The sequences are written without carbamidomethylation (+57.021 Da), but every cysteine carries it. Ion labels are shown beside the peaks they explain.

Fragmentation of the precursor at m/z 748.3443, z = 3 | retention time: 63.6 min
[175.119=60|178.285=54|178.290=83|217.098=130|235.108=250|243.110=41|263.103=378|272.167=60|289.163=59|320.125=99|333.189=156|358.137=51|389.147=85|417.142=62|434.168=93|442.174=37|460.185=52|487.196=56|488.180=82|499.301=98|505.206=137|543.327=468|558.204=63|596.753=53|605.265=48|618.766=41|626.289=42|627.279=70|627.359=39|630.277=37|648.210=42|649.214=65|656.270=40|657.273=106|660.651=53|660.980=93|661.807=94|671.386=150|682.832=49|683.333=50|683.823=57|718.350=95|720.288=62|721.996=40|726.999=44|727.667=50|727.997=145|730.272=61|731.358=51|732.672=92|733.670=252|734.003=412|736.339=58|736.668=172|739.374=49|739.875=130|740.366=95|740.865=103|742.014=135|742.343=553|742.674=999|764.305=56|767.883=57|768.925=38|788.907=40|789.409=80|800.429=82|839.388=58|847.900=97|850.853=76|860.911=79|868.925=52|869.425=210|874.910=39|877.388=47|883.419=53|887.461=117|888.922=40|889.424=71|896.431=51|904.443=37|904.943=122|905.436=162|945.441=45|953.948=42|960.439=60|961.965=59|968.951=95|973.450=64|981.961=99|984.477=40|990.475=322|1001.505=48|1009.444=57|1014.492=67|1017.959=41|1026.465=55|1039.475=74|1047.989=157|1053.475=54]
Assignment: unidentified

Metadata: The sample analysed here came from Escherichia coli. Conditions of this sample: fraction: peptide SEC fraction 9. Digestion was done with trypsin. The measurements used Orbitrap Fusion Lumos as the mass spectrometer and HCD for fragmentation.